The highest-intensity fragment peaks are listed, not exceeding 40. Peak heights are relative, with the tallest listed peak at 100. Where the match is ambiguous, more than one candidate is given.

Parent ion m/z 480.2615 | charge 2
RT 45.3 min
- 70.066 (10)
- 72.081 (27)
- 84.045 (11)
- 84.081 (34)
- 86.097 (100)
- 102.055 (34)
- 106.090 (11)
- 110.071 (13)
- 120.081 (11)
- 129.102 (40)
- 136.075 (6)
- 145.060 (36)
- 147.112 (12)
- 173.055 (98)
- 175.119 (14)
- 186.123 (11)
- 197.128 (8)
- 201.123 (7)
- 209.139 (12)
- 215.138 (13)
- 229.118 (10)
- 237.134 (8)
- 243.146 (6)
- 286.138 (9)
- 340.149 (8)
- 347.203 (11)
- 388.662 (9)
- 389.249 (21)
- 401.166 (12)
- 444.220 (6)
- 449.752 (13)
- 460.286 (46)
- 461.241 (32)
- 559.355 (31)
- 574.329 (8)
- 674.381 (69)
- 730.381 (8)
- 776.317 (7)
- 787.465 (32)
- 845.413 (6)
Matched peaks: 147.112 y1 +K; 389.249 y4 +GGK; 460.286 y5 +A; 559.355 y6 +V; 674.381 y7 +D; 787.465 y8 +I; 173.055 b1 +[+43.0058]-E; 286.138 b2 +I; 401.166 b3 +D; 129.102 y1-H2O; 145.060 a1; 186.123 int. GK; 201.123 int. ID-CO; 229.118 int. ID; 243.146 int. GGK; 72.081 Imm-V; 84.045 Imm-E-H2O; 84.081 Imm-K-NH3; 86.097 Imm-L/I; 102.055 Imm-E
Sequences that fit:
#1 [+43.0058]-EIDVAGGKK [highly likely, 90%]
Mods: carbamylation on the N-terminus | Calculated mass: 958.5084 Da | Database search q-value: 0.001 | Protein match: Small ribosomal subunit protein eS7A (RPS7A, P26786) | Organism: Saccharomyces cerevisiae | Residues whose order the peaks leave open: G6-K8

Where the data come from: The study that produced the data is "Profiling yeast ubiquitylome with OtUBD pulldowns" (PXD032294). The analysed material came from Saccharomyces cerevisiae. Recorded for this sample: material: whole cell lysate, affinity pulldown eluate; medium: YPD; time: mid-exponential phase. The protein sample was treated with trypsin for digestion. For these measurements the instrument was Q Exactive.